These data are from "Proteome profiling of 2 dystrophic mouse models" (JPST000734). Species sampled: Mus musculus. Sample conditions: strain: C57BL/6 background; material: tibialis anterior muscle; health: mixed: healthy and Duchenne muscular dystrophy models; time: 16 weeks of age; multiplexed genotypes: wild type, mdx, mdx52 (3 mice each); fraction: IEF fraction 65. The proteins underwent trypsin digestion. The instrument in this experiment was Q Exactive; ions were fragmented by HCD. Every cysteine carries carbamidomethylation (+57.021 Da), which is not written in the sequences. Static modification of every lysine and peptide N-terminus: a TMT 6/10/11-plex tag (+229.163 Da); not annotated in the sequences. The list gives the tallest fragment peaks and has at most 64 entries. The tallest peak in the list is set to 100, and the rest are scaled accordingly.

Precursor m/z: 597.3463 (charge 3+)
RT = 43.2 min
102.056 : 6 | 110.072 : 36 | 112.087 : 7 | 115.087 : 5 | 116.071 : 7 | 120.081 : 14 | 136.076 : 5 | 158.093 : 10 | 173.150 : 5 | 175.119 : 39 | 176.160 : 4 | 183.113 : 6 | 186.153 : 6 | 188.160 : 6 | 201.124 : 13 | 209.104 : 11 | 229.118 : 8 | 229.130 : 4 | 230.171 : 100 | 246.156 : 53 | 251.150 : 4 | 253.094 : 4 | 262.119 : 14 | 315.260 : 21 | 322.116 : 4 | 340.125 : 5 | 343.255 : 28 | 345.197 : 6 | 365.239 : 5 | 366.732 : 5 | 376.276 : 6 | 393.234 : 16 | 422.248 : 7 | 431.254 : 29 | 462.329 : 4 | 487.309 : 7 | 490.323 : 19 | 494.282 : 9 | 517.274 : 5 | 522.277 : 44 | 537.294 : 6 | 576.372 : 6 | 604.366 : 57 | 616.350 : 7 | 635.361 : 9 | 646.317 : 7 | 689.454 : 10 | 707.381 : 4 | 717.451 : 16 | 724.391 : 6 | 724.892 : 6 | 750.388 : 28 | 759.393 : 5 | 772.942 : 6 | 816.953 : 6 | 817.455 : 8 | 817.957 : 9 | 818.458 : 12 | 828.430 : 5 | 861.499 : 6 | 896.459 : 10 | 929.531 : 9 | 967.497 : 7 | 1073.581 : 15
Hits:
- IFNIPDEKEAR (prob. 99%)
Share of listed intensity explained: 62% | Organism: Mus musculus | Measured neutral mass: 1789.017 Da
Peak identities: cleaved tag 230.171, b3 604.366, y2 246.156, y1 175.119, y5++ 431.254, b1 343.255, a1 315.260, b2 490.323, b4 717.451, y7 1073.581, int FN 262.119, F immonium 120.081, y1-NH3 158.093, a4 689.454, b6 929.531, int EK 487.309, int EKE 616.350, y5-H2O++ 422.248, R-NH3 immonium 112.087, y10++ iso1 724.892, y7++ 537.294, a3 576.372, y10++ 724.391, y5 861.499, b9++ 772.942, E immonium 102.056, int PDEKE 828.430, y4++ 366.732, y2-NH3 229.130, a2 462.329